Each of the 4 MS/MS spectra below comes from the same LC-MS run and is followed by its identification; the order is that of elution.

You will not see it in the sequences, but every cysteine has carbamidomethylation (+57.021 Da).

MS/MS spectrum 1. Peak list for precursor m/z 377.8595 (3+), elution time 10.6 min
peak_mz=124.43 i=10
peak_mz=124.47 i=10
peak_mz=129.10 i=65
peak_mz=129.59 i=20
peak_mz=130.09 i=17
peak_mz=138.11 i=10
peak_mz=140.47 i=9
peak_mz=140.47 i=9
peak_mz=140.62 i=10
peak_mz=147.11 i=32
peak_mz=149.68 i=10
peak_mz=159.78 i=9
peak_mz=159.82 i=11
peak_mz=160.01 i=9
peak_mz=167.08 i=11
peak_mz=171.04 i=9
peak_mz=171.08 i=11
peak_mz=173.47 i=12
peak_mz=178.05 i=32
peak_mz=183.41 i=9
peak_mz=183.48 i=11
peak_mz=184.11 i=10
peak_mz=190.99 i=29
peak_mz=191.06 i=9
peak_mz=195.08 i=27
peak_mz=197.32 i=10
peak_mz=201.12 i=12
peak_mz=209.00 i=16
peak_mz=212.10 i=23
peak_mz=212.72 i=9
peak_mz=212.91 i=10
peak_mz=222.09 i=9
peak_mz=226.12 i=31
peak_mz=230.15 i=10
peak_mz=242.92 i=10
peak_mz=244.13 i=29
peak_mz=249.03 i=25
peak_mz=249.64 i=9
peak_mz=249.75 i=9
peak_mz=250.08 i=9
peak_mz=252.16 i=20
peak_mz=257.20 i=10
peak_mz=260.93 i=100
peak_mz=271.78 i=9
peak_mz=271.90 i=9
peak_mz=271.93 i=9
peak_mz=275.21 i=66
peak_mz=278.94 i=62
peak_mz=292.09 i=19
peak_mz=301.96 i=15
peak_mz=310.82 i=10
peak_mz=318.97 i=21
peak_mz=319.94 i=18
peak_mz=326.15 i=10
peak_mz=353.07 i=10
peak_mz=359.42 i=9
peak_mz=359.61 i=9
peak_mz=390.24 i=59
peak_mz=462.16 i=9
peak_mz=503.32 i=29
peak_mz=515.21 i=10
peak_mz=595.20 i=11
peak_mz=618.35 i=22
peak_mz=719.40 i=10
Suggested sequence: NPNSTDIDKK
Chance of being right: 99%
PTMs: none; Theoretical neutral mass: 1130.5568 Da; Measured neutral mass: 1130.557 Da
Fragment matches:
peak_mz=124.43 i=10 annotation=unassigned
peak_mz=124.47 i=10 annotation=unassigned
peak_mz=129.10 i=65 annotation=y(1)-H2O
peak_mz=129.59 i=20 annotation=y(2)-NH3^2+
peak_mz=130.09 i=17 annotation=y(1)-NH3
peak_mz=138.11 i=10 annotation=y(2)^2+
peak_mz=140.47 i=9 annotation=unassigned
peak_mz=140.47 i=9 annotation=unassigned
peak_mz=140.62 i=10 annotation=unassigned
peak_mz=147.11 i=32 annotation=y(1)
peak_mz=149.68 i=10 annotation=unassigned
peak_mz=159.78 i=9 annotation=unassigned
peak_mz=159.82 i=11 annotation=unassigned
peak_mz=160.01 i=9 annotation=unassigned
peak_mz=167.08 i=11 annotation=unassigned
peak_mz=171.04 i=9 annotation=unassigned
peak_mz=171.08 i=11 annotation=unassigned
peak_mz=173.47 i=12 annotation=unassigned
peak_mz=178.05 i=32 annotation=unassigned
peak_mz=183.41 i=9 annotation=unassigned
peak_mz=183.48 i=11 annotation=unassigned
peak_mz=184.11 i=10 annotation=a(2)
peak_mz=190.99 i=29 annotation=unassigned
peak_mz=191.06 i=9 annotation=unassigned
peak_mz=195.08 i=27 annotation=b(2)-NH3
peak_mz=197.32 i=10 annotation=unassigned
peak_mz=201.12 i=12 annotation=unassigned
peak_mz=209.00 i=16 annotation=unassigned
peak_mz=212.10 i=23 annotation=b(2)
peak_mz=212.72 i=9 annotation=unassigned
peak_mz=212.91 i=10 annotation=unassigned
peak_mz=222.09 i=9 annotation=unassigned
peak_mz=226.12 i=31 annotation=unassigned
peak_mz=230.15 i=10 annotation=unassigned
peak_mz=242.92 i=10 annotation=unassigned
peak_mz=244.13 i=29 annotation=unassigned
peak_mz=249.03 i=25 annotation=unassigned
peak_mz=249.64 i=9 annotation=unassigned
peak_mz=249.75 i=9 annotation=unassigned
peak_mz=250.08 i=9 annotation=unassigned
peak_mz=252.16 i=20 annotation=y(4)^2+
peak_mz=257.20 i=10 annotation=y(2)-H2O
peak_mz=260.93 i=100 annotation=unassigned
peak_mz=271.78 i=9 annotation=unassigned
peak_mz=271.90 i=9 annotation=unassigned
peak_mz=271.93 i=9 annotation=unassigned
peak_mz=275.21 i=66 annotation=y(2)
peak_mz=278.94 i=62 annotation=unassigned
peak_mz=292.09 i=19 annotation=unassigned
peak_mz=301.96 i=15 annotation=unassigned
peak_mz=310.82 i=10 annotation=unassigned
peak_mz=318.97 i=21 annotation=unassigned
peak_mz=319.94 i=18 annotation=unassigned
peak_mz=326.15 i=10 annotation=b(3)
peak_mz=353.07 i=10 annotation=unassigned
peak_mz=359.42 i=9 annotation=unassigned
peak_mz=359.61 i=9 annotation=unassigned
peak_mz=390.24 i=59 annotation=y(3)
peak_mz=462.16 i=9 annotation=unassigned
peak_mz=503.32 i=29 annotation=y(4)
peak_mz=515.21 i=10 annotation=internal-PNSTD
peak_mz=595.20 i=11 annotation=unassigned
peak_mz=618.35 i=22 annotation=y(5)
peak_mz=719.40 i=10 annotation=y(6)

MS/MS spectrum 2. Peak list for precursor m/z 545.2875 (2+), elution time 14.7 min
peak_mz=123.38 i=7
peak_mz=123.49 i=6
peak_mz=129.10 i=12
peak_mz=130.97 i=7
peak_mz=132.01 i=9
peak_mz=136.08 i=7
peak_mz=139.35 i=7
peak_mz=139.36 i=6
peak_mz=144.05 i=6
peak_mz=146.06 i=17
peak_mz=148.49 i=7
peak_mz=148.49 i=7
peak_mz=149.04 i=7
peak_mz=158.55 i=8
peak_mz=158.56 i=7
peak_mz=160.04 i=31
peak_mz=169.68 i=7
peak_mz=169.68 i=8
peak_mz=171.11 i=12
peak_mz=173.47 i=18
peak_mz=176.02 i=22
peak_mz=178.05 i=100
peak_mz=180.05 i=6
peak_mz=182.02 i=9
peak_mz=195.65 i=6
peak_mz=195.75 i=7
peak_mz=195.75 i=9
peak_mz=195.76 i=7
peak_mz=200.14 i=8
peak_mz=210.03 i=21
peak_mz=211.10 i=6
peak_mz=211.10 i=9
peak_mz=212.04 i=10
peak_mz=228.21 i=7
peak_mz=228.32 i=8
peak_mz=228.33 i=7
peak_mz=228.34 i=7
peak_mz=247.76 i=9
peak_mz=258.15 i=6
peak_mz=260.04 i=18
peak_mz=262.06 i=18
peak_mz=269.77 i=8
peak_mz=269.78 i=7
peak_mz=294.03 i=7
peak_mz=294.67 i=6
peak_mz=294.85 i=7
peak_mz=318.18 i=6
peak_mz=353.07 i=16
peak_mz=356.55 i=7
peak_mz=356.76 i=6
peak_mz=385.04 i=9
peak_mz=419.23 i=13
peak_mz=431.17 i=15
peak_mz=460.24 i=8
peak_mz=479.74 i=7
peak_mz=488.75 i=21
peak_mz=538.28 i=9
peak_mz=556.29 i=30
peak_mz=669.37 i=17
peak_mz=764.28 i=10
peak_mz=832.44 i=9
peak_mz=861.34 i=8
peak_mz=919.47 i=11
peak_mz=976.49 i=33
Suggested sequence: IGSYIHTNGK
Chance of being right: 99%
PTMs: none; Theoretical neutral mass: 1088.5615 Da; Organism: Kuenenia stuttgartiensis; Measured neutral mass: 1088.560 Da
Fragment matches:
peak_mz=123.38 i=7 annotation=unassigned
peak_mz=123.49 i=6 annotation=unassigned
peak_mz=129.10 i=12 annotation=y(1)-H2O
peak_mz=130.97 i=7 annotation=unassigned
peak_mz=132.01 i=9 annotation=unassigned
peak_mz=136.08 i=7 annotation=immonium Y
peak_mz=139.35 i=7 annotation=unassigned
peak_mz=139.36 i=6 annotation=unassigned
peak_mz=144.05 i=6 annotation=unassigned
peak_mz=146.06 i=17 annotation=unassigned
peak_mz=148.49 i=7 annotation=unassigned
peak_mz=148.49 i=7 annotation=unassigned
peak_mz=149.04 i=7 annotation=unassigned
peak_mz=158.55 i=8 annotation=unassigned
peak_mz=158.56 i=7 annotation=unassigned
peak_mz=160.04 i=31 annotation=unassigned
peak_mz=169.68 i=7 annotation=unassigned
peak_mz=169.68 i=8 annotation=unassigned
peak_mz=171.11 i=12 annotation=b(2)
peak_mz=173.47 i=18 annotation=unassigned
peak_mz=176.02 i=22 annotation=unassigned
peak_mz=178.05 i=100 annotation=unassigned
peak_mz=180.05 i=6 annotation=unassigned
peak_mz=182.02 i=9 annotation=unassigned
peak_mz=195.65 i=6 annotation=unassigned
peak_mz=195.75 i=7 annotation=unassigned
peak_mz=195.75 i=9 annotation=unassigned
peak_mz=195.76 i=7 annotation=unassigned
peak_mz=200.14 i=8 annotation=unassigned
peak_mz=210.03 i=21 annotation=unassigned
peak_mz=211.10 i=6 annotation=unassigned
peak_mz=211.10 i=9 annotation=unassigned
peak_mz=212.04 i=10 annotation=unassigned
peak_mz=228.21 i=7 annotation=unassigned
peak_mz=228.32 i=8 annotation=unassigned
peak_mz=228.33 i=7 annotation=unassigned
peak_mz=228.34 i=7 annotation=unassigned
peak_mz=247.76 i=9 annotation=unassigned
peak_mz=258.15 i=6 annotation=b(3)
peak_mz=260.04 i=18 annotation=unassigned
peak_mz=262.06 i=18 annotation=unassigned
peak_mz=269.77 i=8 annotation=unassigned
peak_mz=269.78 i=7 annotation=unassigned
peak_mz=294.03 i=7 annotation=unassigned
peak_mz=294.67 i=6 annotation=unassigned
peak_mz=294.85 i=7 annotation=unassigned
peak_mz=318.18 i=6 annotation=y(3)
peak_mz=353.07 i=16 annotation=unassigned
peak_mz=356.55 i=7 annotation=unassigned
peak_mz=356.76 i=6 annotation=unassigned
peak_mz=385.04 i=9 annotation=unassigned
peak_mz=419.23 i=13 annotation=y(4)
peak_mz=431.17 i=15 annotation=unassigned
peak_mz=460.24 i=8 annotation=y(8)^2+
peak_mz=479.74 i=7 annotation=y(9)-H2O^2+
peak_mz=488.75 i=21 annotation=y(9)^2+
peak_mz=538.28 i=9 annotation=y(5)-H2O
peak_mz=556.29 i=30 annotation=y(5)
peak_mz=669.37 i=17 annotation=y(6)
peak_mz=764.28 i=10 annotation=unassigned
peak_mz=832.44 i=9 annotation=y(7)
peak_mz=861.34 i=8 annotation=unassigned
peak_mz=919.47 i=11 annotation=y(8)
peak_mz=976.49 i=33 annotation=y(9)

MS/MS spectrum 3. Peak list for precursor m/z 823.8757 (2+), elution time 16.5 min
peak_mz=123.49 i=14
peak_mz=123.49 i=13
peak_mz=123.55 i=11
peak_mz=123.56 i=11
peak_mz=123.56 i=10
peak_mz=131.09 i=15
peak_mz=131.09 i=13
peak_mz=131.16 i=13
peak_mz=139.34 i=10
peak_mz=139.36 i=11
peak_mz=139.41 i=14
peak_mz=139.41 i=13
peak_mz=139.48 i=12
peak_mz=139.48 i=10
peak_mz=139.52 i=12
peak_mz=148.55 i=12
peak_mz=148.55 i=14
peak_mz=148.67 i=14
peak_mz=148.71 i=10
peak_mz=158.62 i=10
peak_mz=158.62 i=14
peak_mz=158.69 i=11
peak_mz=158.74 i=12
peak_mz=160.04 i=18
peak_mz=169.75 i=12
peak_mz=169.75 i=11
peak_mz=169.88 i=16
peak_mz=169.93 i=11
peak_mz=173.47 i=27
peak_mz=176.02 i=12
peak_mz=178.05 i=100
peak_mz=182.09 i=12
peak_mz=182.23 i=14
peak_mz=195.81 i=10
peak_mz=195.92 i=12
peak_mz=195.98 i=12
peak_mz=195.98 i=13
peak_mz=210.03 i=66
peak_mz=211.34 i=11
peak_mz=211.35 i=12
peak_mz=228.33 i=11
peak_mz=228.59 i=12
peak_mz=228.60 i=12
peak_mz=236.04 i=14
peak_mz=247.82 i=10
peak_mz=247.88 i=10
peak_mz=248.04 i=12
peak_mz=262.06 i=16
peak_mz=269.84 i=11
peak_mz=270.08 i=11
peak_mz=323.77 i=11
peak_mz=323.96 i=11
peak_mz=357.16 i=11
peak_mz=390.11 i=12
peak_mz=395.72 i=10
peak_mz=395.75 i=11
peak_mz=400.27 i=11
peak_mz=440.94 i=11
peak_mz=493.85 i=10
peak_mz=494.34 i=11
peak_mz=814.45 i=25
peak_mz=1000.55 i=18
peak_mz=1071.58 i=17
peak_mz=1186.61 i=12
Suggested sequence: CNDADASVGDELPRK
Chance of being right: 90%
PTMs: only the fixed ones; Theoretical neutral mass: 1645.7366 Da; Organism: Kuenenia stuttgartiensis; Measured neutral mass: 1645.737 Da
Fragment matches:
peak_mz=123.49 i=14 annotation=unassigned
peak_mz=123.49 i=13 annotation=unassigned
peak_mz=123.55 i=11 annotation=unassigned
peak_mz=123.56 i=11 annotation=unassigned
peak_mz=123.56 i=10 annotation=unassigned
peak_mz=131.09 i=15 annotation=unassigned
peak_mz=131.09 i=13 annotation=unassigned
peak_mz=131.16 i=13 annotation=unassigned
peak_mz=139.34 i=10 annotation=unassigned
peak_mz=139.36 i=11 annotation=unassigned
peak_mz=139.41 i=14 annotation=unassigned
peak_mz=139.41 i=13 annotation=unassigned
peak_mz=139.48 i=12 annotation=unassigned
peak_mz=139.48 i=10 annotation=unassigned
peak_mz=139.52 i=12 annotation=unassigned
peak_mz=148.55 i=12 annotation=unassigned
peak_mz=148.55 i=14 annotation=unassigned
peak_mz=148.67 i=14 annotation=unassigned
peak_mz=148.71 i=10 annotation=unassigned
peak_mz=158.62 i=10 annotation=unassigned
peak_mz=158.62 i=14 annotation=unassigned
peak_mz=158.69 i=11 annotation=unassigned
peak_mz=158.74 i=12 annotation=unassigned
peak_mz=160.04 i=18 annotation=unassigned
peak_mz=169.75 i=12 annotation=unassigned
peak_mz=169.75 i=11 annotation=unassigned
peak_mz=169.88 i=16 annotation=unassigned
peak_mz=169.93 i=11 annotation=unassigned
peak_mz=173.47 i=27 annotation=unassigned
peak_mz=176.02 i=12 annotation=unassigned
peak_mz=178.05 i=100 annotation=unassigned
peak_mz=182.09 i=12 annotation=unassigned
peak_mz=182.23 i=14 annotation=unassigned
peak_mz=195.81 i=10 annotation=unassigned
peak_mz=195.92 i=12 annotation=unassigned
peak_mz=195.98 i=12 annotation=unassigned
peak_mz=195.98 i=13 annotation=unassigned
peak_mz=210.03 i=66 annotation=unassigned
peak_mz=211.34 i=11 annotation=unassigned
peak_mz=211.35 i=12 annotation=unassigned
peak_mz=228.33 i=11 annotation=unassigned
peak_mz=228.59 i=12 annotation=unassigned
peak_mz=228.60 i=12 annotation=unassigned
peak_mz=236.04 i=14 annotation=unassigned
peak_mz=247.82 i=10 annotation=unassigned
peak_mz=247.88 i=10 annotation=unassigned
peak_mz=248.04 i=12 annotation=unassigned
peak_mz=262.06 i=16 annotation=unassigned
peak_mz=269.84 i=11 annotation=unassigned
peak_mz=270.08 i=11 annotation=unassigned
peak_mz=323.77 i=11 annotation=unassigned
peak_mz=323.96 i=11 annotation=unassigned
peak_mz=357.16 i=11 annotation=unassigned
peak_mz=390.11 i=12 annotation=b(3)
peak_mz=395.72 i=10 annotation=unassigned
peak_mz=395.75 i=11 annotation=unassigned
peak_mz=400.27 i=11 annotation=y(3)
peak_mz=440.94 i=11 annotation=unassigned
peak_mz=493.85 i=10 annotation=unassigned
peak_mz=494.34 i=11 annotation=unassigned
peak_mz=814.45 i=25 annotation=y(7)
peak_mz=1000.55 i=18 annotation=y(9)
peak_mz=1071.58 i=17 annotation=y(10)
peak_mz=1186.61 i=12 annotation=y(11)

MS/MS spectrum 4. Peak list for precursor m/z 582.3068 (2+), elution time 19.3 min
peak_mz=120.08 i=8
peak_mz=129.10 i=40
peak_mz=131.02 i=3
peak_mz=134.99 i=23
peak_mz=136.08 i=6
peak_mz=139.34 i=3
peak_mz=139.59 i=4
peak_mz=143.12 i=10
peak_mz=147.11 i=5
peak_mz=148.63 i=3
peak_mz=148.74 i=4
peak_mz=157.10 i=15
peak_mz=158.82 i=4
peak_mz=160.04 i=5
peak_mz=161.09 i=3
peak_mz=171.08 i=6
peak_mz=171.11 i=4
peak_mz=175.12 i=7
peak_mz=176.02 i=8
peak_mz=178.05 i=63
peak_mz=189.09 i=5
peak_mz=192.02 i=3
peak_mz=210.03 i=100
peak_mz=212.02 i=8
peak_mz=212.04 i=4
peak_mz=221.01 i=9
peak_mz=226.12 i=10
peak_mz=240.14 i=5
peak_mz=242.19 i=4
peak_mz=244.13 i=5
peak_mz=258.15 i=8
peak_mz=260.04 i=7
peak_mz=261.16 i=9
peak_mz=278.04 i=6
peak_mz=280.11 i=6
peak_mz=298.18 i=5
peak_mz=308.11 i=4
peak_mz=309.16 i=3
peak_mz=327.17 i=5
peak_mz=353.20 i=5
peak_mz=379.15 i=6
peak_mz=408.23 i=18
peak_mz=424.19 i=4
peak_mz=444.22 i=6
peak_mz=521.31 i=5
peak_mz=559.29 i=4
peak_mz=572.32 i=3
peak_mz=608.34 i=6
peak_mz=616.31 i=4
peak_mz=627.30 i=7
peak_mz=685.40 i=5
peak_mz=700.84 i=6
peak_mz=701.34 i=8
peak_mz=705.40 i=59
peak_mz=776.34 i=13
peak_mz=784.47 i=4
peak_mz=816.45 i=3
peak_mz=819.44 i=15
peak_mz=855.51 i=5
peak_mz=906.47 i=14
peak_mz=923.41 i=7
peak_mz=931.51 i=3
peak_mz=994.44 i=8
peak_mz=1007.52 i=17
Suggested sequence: GVTSNPSIFNK
Chance of being right: 99%
PTMs: none; Theoretical neutral mass: 1162.5982 Da; Organism: Kuenenia stuttgartiensis; Measured neutral mass: 1162.599 Da
Fragment matches:
peak_mz=120.08 i=8 annotation=immonium F
peak_mz=129.10 i=40 annotation=a(2)
peak_mz=131.02 i=3 annotation=unassigned
peak_mz=134.99 i=23 annotation=unassigned
peak_mz=136.08 i=6 annotation=unassigned
peak_mz=139.34 i=3 annotation=unassigned
peak_mz=139.59 i=4 annotation=unassigned
peak_mz=143.12 i=10 annotation=unassigned
peak_mz=147.11 i=5 annotation=y(1)
peak_mz=148.63 i=3 annotation=unassigned
peak_mz=148.74 i=4 annotation=unassigned
peak_mz=157.10 i=15 annotation=b(2)
peak_mz=158.82 i=4 annotation=unassigned
peak_mz=160.04 i=5 annotation=unassigned
peak_mz=161.09 i=3 annotation=unassigned
peak_mz=171.08 i=6 annotation=unassigned
peak_mz=171.11 i=4 annotation=unassigned
peak_mz=175.12 i=7 annotation=unassigned
peak_mz=176.02 i=8 annotation=unassigned
peak_mz=178.05 i=63 annotation=unassigned
peak_mz=189.09 i=5 annotation=unassigned
peak_mz=192.02 i=3 annotation=unassigned
peak_mz=210.03 i=100 annotation=unassigned
peak_mz=212.02 i=8 annotation=unassigned
peak_mz=212.04 i=4 annotation=unassigned
peak_mz=221.01 i=9 annotation=unassigned
peak_mz=226.12 i=10 annotation=unassigned
peak_mz=240.14 i=5 annotation=b(3)-H2O
peak_mz=242.19 i=4 annotation=unassigned
peak_mz=244.13 i=5 annotation=y(2)-NH3
peak_mz=258.15 i=8 annotation=b(3)
peak_mz=260.04 i=7 annotation=unassigned
peak_mz=261.16 i=9 annotation=y(2)
peak_mz=278.04 i=6 annotation=unassigned
peak_mz=280.11 i=6 annotation=unassigned
peak_mz=298.18 i=5 annotation=internal-PSI
peak_mz=308.11 i=4 annotation=unassigned
peak_mz=309.16 i=3 annotation=unassigned
peak_mz=327.17 i=5 annotation=b(4)-H2O
peak_mz=353.20 i=5 annotation=y(6)^2+
peak_mz=379.15 i=6 annotation=unassigned
peak_mz=408.23 i=18 annotation=y(3)
peak_mz=424.19 i=4 annotation=unassigned
peak_mz=444.22 i=6 annotation=unassigned
peak_mz=521.31 i=5 annotation=y(4)
peak_mz=559.29 i=4 annotation=internal-PSIFN
peak_mz=572.32 i=3 annotation=unassigned
peak_mz=608.34 i=6 annotation=y(5)
peak_mz=616.31 i=4 annotation=unassigned
peak_mz=627.30 i=7 annotation=unassigned
peak_mz=685.40 i=5 annotation=unassigned
peak_mz=700.84 i=6 annotation=unassigned
peak_mz=701.34 i=8 annotation=unassigned
peak_mz=705.40 i=59 annotation=y(6)
peak_mz=776.34 i=13 annotation=unassigned
peak_mz=784.47 i=4 annotation=unassigned
peak_mz=816.45 i=3 annotation=unassigned
peak_mz=819.44 i=15 annotation=y(7)
peak_mz=855.51 i=5 annotation=unassigned
peak_mz=906.47 i=14 annotation=y(8)
peak_mz=923.41 i=7 annotation=unassigned
peak_mz=931.51 i=3 annotation=unassigned
peak_mz=994.44 i=8 annotation=unassigned
peak_mz=1007.52 i=17 annotation=y(9)

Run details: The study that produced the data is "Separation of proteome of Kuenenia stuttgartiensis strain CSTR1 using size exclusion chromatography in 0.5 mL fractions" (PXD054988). The sample was prepared from Candidatus Kuenenia stuttgartensis. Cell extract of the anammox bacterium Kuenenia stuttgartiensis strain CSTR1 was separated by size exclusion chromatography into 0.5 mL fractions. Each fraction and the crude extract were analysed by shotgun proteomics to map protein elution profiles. Sample conditions: run type: fraction series; strain: CSTR1; material: cell extract; extract: size exclusion fraction F18 (0.5 mL); fraction: F18. enzyme=trypsin. Setup: Orbitrap Fusion, HCD.